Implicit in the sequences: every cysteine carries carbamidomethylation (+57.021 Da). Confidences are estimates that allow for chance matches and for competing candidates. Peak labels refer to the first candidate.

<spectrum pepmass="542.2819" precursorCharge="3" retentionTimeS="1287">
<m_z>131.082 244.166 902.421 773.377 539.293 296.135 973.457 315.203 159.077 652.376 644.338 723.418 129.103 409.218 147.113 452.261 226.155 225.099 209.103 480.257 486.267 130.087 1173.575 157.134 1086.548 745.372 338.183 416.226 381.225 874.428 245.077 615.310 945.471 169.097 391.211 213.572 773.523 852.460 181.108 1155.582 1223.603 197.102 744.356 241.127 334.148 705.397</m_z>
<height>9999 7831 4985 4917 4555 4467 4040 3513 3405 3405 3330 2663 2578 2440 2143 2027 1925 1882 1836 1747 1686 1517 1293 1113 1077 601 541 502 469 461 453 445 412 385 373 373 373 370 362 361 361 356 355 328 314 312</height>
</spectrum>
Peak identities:
147.11: y1 +K
244.17: y2 +P
315.20: y3 +A
452.26: y4 +H
539.29: y5 +S
652.38: y6 +L
723.42: y7 +A
852.46: y8 +E
159.08: b2 +SA
416.23: b4 +TR
644.34: b6 +ID
773.38: b7 +E
902.42: b8 +E
973.46: b9 +A
1086.55: b10 +L
1173.58: b11 +S
129.10: y1-H2O
130.09: y1-NH3
226.16: y2-H2O
705.40: y7-H2O
131.08: a2
874.43: a8
169.10: internal AP
181.11: internal HA-CO
197.10: internal SH-CO
209.10: internal HA
225.10: internal SH
245.08: internal DE
296.14: internal SHA
338.18: internal LSH
409.22: internal ALSH
486.27: internal TRID
Suggested sequence: SATRIDEEALSHAPK, probability 0.99
Modified residues: none | Chemical formula: C68H113N21O25 | Monoisotopic mass: 1623.8216 Da | Mass error: +1.4 ppm | Explained intensity: 91% | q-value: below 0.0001 | Neutral mass: 1623.824 Da | Order not shown by the fragments: S1-A2, T3-R4, I5-D6

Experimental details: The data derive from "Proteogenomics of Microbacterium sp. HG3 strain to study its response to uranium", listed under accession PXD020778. Sample source (organism): Microbacterium sp. Recorded for this sample: strain: HG3. Digestion of the proteins employed trypsin. Measurements were performed with Q Exactive HF as the instrument.